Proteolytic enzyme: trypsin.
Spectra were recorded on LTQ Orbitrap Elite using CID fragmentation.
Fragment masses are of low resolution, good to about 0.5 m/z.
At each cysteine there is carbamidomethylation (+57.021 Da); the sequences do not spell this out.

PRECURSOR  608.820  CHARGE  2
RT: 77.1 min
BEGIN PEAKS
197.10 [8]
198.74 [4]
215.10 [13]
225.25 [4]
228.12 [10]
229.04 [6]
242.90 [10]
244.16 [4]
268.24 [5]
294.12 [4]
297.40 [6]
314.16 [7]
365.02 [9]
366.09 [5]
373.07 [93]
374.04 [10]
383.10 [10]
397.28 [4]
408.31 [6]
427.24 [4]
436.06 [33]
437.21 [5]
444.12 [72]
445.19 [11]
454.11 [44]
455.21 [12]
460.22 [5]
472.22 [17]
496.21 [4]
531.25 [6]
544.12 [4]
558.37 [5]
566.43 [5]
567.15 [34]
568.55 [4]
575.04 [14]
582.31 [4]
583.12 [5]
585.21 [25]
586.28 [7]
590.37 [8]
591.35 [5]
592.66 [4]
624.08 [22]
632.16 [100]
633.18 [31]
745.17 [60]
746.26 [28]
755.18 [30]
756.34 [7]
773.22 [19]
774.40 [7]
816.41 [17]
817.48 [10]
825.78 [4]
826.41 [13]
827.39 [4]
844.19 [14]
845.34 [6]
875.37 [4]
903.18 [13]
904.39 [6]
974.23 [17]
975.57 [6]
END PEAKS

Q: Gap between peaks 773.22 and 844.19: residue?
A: Gap: 70.97 | Match: alanine (A) | Residue mass: 71.04

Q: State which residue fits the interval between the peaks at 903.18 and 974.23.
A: Gap of 71.05 observed, consistent with residue mass 71.04 for alanine (A).

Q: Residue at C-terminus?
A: The residue is lysine (K).

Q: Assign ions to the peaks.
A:
373.07: y(3)
444.12: y(4)
575.04: y(5)
632.16: y(6)
745.17: y(7)
816.41: y(8)
903.18: y(9)
974.23: y(10)
544.12: y(11) 2+
242.90: b(2)
314.16: b(3)
472.22: b(5)
585.21: b(6)
773.22: b(8)
844.19: b(9)
383.10: b(4)-H2O
454.11: b(5)-H2O
567.15: b(6)-H2O
624.08: b(7)-H2O
755.18: b(8)-H2O
826.41: b(9)-H2O
215.10: a(2)
374.04: y(3) M+1
445.19: y(4) M+1
455.21: b(5)-H2O M+1
586.28: b(6) M+1
633.18: y(6) M+1
746.26: y(7) M+1
756.34: b(8)-H2O M+1
774.40: b(8) M+1
817.48: y(8) M+1
827.39: b(9)-H2O M+1
845.34: b(9) M+1

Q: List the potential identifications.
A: ELASALGMAPEK, confident

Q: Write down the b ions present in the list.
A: b2, b3, b5, b6, b8 and b9.

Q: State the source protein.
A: Ferrochelatase (hemH, Q8XD39), residues 217 to 228.

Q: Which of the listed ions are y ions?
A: y3, y4, y5, y6, y7, y8, y9, y10 and y11.

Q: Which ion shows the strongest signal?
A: At m/z 632.16 the ion is y(6), which denotes the last 6 residues (GMAPEK), charge 1+.